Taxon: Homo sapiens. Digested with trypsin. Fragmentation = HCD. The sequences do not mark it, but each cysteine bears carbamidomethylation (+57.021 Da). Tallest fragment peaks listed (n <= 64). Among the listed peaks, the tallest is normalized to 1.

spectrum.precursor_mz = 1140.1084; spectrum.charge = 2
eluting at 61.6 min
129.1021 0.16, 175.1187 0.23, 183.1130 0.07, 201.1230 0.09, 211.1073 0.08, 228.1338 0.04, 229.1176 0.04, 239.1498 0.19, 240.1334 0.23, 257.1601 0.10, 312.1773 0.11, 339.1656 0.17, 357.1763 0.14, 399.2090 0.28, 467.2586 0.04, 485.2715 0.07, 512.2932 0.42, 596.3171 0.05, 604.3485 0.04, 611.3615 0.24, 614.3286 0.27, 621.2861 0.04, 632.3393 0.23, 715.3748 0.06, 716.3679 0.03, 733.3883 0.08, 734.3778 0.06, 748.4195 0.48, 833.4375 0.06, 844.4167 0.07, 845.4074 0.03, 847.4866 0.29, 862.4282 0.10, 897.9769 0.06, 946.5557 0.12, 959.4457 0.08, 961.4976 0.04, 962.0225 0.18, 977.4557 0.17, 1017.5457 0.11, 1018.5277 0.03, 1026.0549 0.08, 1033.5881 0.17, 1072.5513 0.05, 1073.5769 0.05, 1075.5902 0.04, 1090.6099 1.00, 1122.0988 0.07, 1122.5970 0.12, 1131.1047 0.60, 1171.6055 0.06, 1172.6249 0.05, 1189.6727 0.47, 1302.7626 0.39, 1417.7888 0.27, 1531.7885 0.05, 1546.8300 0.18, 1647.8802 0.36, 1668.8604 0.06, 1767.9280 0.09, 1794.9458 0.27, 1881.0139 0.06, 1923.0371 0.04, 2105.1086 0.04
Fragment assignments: 175.12 y1 +R, 312.18 y2 +H, 399.21 y3 +S, 512.29 y4 +L, 611.36 y5 +V, 748.42 y6 +H, 847.49 y7 +V, 946.56 y8 +V, 1033.59 y9 +S, 1090.61 y10 +G, 1189.67 y11 +V, 1302.76 y12 +L, 1417.79 y13 +D, 1546.83 y14 +E, 1647.88 y15 +T, 1794.95 y16 +F, 897.98 y16++, 1923.04 y17 +K, 962.02 y17++, 1026.05 y18++ +Q, 1075.59 y19++ +V, 229.12 b2 +EV, 357.18 b3 +Q, 485.27 b4 +K, 632.34 b5 +F, 733.39 b6 +T, 862.43 b7 +E, 977.46 b8 +D, 1531.79 b14, 1668.86 b15 +H, 1767.93 b16 +V, 1881.01 b17 +L, 2105.11 b19 +SH, 1073.58 y10-NH3, 1017.55 y18-NH3++, 211.11 b2-H2O, 339.17 b3-H2O, 467.26 b4-H2O, 614.33 b5-H2O, 715.37 b6-H2O, 844.42 b7-H2O, 845.41 b7-NH3, 959.45 b8-H2O, 1171.61 b10-H2O, 201.12 a2, 604.35 a5, 1131.10 precursor-H2O++, 228.13 int VQ, 257.16 int QK
Sequence: EVQKFTEDLVGSVVHVLSHR, 0.99
Modifications: none | Formula: C101H163N29O31 | Protein: MTOR-associated protein MEAK7 (MEAK7, Q6P9B6) | Protein's organism: Homo sapiens | Residues the ladder does not order: none